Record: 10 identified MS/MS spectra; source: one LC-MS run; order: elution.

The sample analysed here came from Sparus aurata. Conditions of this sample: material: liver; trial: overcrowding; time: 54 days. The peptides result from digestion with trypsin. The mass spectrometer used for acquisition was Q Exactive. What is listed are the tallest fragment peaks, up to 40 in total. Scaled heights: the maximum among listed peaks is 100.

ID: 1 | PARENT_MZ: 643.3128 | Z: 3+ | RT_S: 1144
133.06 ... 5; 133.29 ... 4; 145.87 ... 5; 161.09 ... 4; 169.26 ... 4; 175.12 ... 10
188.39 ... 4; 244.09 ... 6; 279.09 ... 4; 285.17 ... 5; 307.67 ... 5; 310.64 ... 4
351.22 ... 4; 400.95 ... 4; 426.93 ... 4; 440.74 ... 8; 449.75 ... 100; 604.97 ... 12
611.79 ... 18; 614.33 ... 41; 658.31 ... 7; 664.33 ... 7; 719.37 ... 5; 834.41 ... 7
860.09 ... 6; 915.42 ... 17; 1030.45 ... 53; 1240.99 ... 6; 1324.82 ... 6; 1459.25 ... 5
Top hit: DQTTRPSEDQRPPASSR
Match confidence: good
Mods: none
Formula: C76H126N28O31
Source protein: Replication stress response regulator SDE2 (sde2, A0A671TH86)
Fragment ions:
175.12 → y1
244.09 → b2
285.17 → internal-QR
307.67 → y6++
351.22 → internal-RPP
440.74 → y8-H2O++
449.75 → y8++
604.97 → y16+++
614.33 → y6
834.41 → y15-NH3++
915.42 → b8
1030.45 → b9

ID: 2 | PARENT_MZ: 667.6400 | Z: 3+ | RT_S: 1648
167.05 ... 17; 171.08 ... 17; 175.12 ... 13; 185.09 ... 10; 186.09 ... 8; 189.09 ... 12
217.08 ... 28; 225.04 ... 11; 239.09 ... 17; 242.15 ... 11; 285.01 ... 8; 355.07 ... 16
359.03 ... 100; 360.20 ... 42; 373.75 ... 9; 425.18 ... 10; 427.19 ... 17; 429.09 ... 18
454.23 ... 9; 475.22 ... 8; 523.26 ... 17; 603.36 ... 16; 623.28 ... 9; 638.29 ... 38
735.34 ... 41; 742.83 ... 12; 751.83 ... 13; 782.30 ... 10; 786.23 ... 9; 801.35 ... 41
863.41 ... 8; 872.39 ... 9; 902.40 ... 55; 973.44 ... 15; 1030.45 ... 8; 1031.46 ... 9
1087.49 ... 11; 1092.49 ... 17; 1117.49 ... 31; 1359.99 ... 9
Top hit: IDNGVEQSASQHPDYQGR
Match confidence: firm
Mods: none
Formula: C82H125N27O32
Source protein: Ig-like domain-containing protein (LOC115592325, A0A671XVS6)
Fragment ions:
175.12 → y1
360.20 → y3
523.26 → y4
623.28 → y11++
638.29 → y5
735.34 → y6
742.83 → y13-H2O++
751.83 → y13++
872.39 → y7
1087.49 → y9
Looks chimeric with: TDSGATYYDGQR (2+), giving b2 217.08, y4 475.22, y6 801.35, y7 902.40, y8 973.44, y9 1030.45, y10 1117.49

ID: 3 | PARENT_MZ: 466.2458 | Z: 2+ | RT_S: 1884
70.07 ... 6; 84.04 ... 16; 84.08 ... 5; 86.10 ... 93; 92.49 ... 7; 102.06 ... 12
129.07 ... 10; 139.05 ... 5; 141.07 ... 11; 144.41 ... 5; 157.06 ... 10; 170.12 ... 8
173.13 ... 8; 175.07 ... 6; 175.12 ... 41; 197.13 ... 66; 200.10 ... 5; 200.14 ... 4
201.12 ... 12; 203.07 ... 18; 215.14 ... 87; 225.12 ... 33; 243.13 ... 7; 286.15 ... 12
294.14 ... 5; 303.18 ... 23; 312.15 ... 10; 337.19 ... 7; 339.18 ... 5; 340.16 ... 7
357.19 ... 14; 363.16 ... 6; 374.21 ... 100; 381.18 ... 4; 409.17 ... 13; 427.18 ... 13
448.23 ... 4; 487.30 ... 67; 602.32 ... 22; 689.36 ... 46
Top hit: ELSDIAQR
Match confidence: firm
Mods: none
Formula: C38H66N12O15
Fragment ions:
84.04 → imm E-H2O
86.10 → imm L/I
102.06 → a1
173.13 → internal-LS-CO
175.07 → internal-SD-CO
175.12 → y1
200.10 → internal-AQ
201.12 → internal-LS
203.07 → internal-SD
215.14 → a2
225.12 → b2-H2O
243.13 → b2
286.15 → y2-NH3
303.18 → y2
312.15 → b3-H2O
357.19 → y3-NH3
374.21 → y3
427.18 → b4-H2O
487.30 → y4
602.32 → y5
689.36 → y6

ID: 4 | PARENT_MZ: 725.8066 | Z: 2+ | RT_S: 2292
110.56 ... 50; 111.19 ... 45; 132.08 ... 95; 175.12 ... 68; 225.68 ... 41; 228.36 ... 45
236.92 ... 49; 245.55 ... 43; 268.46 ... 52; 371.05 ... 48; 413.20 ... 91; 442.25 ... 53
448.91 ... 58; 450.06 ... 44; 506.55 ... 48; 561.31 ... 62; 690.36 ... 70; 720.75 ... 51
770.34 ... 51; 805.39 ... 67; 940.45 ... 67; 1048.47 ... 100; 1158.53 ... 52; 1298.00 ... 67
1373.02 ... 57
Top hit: NC[Carbamidomethyl]QDQDEC[Carbamidomethyl]LIR
Match confidence: firm
Mods: carbamidomethylation on C2 and carbamidomethylation on C8
Formula: C55H91N19O23S2
Source protein: Fibrillin-1 (FBN1, A0A671W8Z4)
Fragment ions:
175.12 → y1
561.31 → y4
690.36 → y5
805.39 → y6
1048.47 → y8

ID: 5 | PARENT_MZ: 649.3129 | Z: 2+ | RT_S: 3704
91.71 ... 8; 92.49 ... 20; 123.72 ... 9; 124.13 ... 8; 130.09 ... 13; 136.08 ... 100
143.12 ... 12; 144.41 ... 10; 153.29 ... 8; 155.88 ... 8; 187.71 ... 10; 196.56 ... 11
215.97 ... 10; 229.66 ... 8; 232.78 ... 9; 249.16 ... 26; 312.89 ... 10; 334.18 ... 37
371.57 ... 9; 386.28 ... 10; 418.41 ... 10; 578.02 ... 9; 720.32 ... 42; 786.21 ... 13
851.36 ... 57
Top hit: GLYIMGGNTESR
Match confidence: good
Mods: none
Formula: C54H88N16O19S
Source protein: Si:dkey-4e7.3 (si:dkey-4e7.3, A0A671XPV5)
Fragment ions:
136.08 → imm Y
143.12 → a2
334.18 → b3
720.32 → y7
851.36 → y8

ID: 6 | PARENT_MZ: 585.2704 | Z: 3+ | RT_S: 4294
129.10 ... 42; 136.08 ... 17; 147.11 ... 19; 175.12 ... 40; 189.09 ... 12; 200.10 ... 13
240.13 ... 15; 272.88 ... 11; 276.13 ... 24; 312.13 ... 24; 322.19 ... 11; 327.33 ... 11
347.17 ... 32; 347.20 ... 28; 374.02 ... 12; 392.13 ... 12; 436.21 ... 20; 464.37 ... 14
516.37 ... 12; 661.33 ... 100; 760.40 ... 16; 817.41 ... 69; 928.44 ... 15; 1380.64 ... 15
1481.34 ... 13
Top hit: FQAMMEAQGVANETAR
Match confidence: good
Mods: none
Formula: C72H116N22O25S2
Source protein: Thymidine phosphorylase (TYMP, A0A671W9R7)
Fragment ions:
175.12 → y1
200.10 → internal-QA
276.13 → b2
347.17 → b3
347.20 → y3
392.13 → internal-MME
661.33 → y6
760.40 → y7
817.41 → y8
928.44 → y9-NH3

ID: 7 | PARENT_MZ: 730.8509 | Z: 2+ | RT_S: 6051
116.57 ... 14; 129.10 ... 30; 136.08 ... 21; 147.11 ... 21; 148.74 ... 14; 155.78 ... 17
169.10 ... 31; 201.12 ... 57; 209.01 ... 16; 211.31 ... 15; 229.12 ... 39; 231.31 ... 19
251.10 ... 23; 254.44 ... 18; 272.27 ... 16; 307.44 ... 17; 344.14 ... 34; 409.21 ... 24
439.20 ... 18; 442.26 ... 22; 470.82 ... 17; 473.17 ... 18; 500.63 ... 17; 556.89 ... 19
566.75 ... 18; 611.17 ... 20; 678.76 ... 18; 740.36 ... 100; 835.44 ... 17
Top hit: VEDYTLPAYFDK
Match confidence: good
Mods: none
Formula: C69H97N13O22
Fragment ions:
129.10 → y1-H2O
136.08 → imm Y
147.11 → y1
169.10 → internal-PA
201.12 → a2
229.12 → b2
344.14 → b3
409.21 → y3
740.36 → y6
835.44 → y7-H2O

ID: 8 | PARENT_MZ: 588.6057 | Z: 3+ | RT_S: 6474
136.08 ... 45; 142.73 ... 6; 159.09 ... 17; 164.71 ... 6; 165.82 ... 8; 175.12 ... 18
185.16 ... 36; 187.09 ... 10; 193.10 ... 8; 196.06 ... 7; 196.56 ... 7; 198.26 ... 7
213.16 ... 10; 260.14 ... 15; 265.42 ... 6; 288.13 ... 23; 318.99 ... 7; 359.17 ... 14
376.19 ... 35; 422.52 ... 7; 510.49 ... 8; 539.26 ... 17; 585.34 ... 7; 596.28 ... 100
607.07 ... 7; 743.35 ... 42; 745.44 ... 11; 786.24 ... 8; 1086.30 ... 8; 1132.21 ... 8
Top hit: LVTWYDNEFGYSNR
Match confidence: good
Mods: none
Formula: C81H110N20O25
Source protein: Glyceraldehyde-3-phosphate dehydrogenase (GAPDH, A0A671WJL7)
Fragment ions:
136.08 → imm Y
159.09 → imm W
175.12 → y1
185.16 → a2
213.16 → b2
260.14 → internal-TW-CO
288.13 → internal-TW
359.17 → y3-NH3
376.19 → y3
539.26 → y4
596.28 → y5
743.35 → y6

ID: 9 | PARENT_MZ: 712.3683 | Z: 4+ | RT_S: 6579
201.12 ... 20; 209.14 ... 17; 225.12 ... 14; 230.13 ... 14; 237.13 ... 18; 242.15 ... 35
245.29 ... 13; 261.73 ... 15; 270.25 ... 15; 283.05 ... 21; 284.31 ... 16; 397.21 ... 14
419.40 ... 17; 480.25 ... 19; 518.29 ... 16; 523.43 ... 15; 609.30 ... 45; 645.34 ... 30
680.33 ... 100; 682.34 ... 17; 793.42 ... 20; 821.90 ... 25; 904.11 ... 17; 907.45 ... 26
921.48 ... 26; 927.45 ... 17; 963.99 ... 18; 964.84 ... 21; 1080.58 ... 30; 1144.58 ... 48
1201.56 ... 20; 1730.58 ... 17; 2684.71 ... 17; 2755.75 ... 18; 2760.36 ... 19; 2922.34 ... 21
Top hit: HVTAAEALQLGIVDQVTDHDTVDTAVK
Match confidence: good
Mods: none
Formula: C122H200N34O44
Source protein: Peroxisomal bifunctional enzyme (EHHADH, A0A671Z256)
Fragment ions:
201.12 → y4-NH3++
209.14 → a2
237.13 → b2
397.21 → b8++
480.25 → b5
609.30 → b6
680.33 → b7
793.42 → b8
821.90 → y15++
921.48 → b9
1201.56 → y11

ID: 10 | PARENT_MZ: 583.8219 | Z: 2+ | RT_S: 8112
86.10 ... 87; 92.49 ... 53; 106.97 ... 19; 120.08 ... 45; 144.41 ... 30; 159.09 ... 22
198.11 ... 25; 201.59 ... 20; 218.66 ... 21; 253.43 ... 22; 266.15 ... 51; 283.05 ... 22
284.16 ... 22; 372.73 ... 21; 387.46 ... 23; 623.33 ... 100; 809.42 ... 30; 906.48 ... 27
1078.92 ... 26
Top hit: LFPSVPFFGR
Match confidence: good
Mods: none
Formula: C59H83N13O12
Source protein: Cytochrome P450 4V2 (CYP4V2, A0A671YJA4)
Fragment ions:
86.10 → imm L/I
120.08 → imm F
623.33 → y5
809.42 → y7
906.48 → y8